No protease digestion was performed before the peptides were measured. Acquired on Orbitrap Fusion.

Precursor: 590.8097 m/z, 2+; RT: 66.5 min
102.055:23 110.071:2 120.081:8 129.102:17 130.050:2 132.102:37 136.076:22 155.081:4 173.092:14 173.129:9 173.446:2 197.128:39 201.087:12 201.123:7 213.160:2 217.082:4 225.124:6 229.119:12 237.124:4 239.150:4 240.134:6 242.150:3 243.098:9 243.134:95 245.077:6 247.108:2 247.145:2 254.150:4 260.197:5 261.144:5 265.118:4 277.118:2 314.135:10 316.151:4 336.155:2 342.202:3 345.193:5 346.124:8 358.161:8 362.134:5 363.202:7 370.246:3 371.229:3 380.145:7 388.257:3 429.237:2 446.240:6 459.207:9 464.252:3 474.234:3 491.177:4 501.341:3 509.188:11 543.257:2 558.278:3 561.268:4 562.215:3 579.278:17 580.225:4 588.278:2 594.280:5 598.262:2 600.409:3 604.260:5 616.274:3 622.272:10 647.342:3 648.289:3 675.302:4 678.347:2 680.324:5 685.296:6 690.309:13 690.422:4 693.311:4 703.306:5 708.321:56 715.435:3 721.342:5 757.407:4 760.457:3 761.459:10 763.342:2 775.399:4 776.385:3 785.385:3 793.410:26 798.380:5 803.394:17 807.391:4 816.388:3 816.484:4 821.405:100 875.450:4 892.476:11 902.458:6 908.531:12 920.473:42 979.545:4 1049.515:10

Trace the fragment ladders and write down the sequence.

Precursor at m/z 590.8097 and 2+, hence neutral mass 1179.605 Da.

For the b series, read from the N-terminus and start from a proton (1.007):
b? 363.202: +362.195 = an unread stretch
b? 464.252: +101.050 = T
b? 579.278: +115.026 = D
b? 708.321: +129.043 = E
b? 821.405: +113.084 = L/I
b? 920.473: +99.068 = V
b? 1049.515: +129.042 = E
Subtracting water and the last b ion from MH+: 113.09 = L/I

Partial sequence: [362.195 Da]TDELVEL. L stands for leucine or isoleucine, which have the same mass.

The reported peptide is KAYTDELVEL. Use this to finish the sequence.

362.195 Da is KAY, whose residues add up to 362.195.
The peptide's calculated mass is 1179.602 Da.

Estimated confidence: near certain
Assigned peaks:
| m/z | ion |
|---|---|
| 132.102 | y1 |
| 261.144 | y2 |
| 363.202 | b3 |
| 464.252 | b4 |
| 579.278 | b5 |
| 708.321 | b6 |
| 821.405 | b7 |
| 920.473 | b8 |
| 1049.515 | b9 |
| 243.134 | y2-H2O |
| 342.202 | y3-H2O |
| 345.193 | b3-H2O |
| 446.240 | b4-H2O |
| 561.268 | b5-H2O |
| 690.309 | b6-H2O |
| 803.394 | b7-H2O |
| 902.458 | b8-H2O |
| 680.324 | a6 |
| 793.410 | a7 |
| 892.476 | a8 |
| 201.123 | internal VE-CO |
| 213.160 | internal LV |
| 217.082 | internal TD |
| 229.119 | internal VE |
| 237.124 | internal YT-CO |
| 245.077 | internal DE |
| 247.108 | internal YT-H2O |
| 265.118 | internal YT |
| 336.155 | internal AYT |
| 346.124 | internal TDE |
| 358.161 | internal DEL |
| 362.134 | internal YTD-H2O |
| 380.145 | internal YTD |
| 459.207 | internal TDEL |
| 509.188 | internal YTDE |
| 102.055 | Imm-E |
| 136.076 | Imm-Y |
Apparently also in the isolation window: AEYTDVLQKI (2+), giving b2 201.087, y2 260.197, y3 388.257, y4 501.341, b5 580.225, y5 600.409, y6 715.435, y7 816.484, y8 979.545